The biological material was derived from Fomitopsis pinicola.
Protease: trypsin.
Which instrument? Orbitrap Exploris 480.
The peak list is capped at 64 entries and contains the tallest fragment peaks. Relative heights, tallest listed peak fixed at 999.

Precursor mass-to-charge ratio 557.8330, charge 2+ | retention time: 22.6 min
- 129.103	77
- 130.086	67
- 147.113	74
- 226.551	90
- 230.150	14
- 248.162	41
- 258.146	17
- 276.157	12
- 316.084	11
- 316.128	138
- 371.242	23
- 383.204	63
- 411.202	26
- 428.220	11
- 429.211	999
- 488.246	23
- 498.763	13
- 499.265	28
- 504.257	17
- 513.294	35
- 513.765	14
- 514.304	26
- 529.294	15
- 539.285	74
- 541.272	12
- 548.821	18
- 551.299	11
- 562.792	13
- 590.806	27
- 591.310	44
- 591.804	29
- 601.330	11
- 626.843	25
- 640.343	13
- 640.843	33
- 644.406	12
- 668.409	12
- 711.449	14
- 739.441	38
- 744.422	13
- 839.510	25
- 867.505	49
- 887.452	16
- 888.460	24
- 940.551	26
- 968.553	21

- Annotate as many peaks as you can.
  147.113 (y(1) +K), 248.162 (y(2) +T), 744.422 (y(7)), 371.242 (b(3) +LTR), 668.409 (b(6) +PLS), 739.441 (b(7) +A), 867.505 (b(8) +Q), 968.553 (b(9) +T), 129.103 (y(1)-H2O), 130.086 (y(1)-NH3), 230.150 (y(2)-H2O), 711.449 (a(7)), 839.510 (a(8)), 940.551 (a(9)), 548.821 (precursor-H2O++)

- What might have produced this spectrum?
  1. LTRPLSAQTK (99%)

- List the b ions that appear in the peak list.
  b3, b6, b7, b8 and b9.

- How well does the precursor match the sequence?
  Referenced to the computed m/z of 557.8326, the error is +0.8 ppm.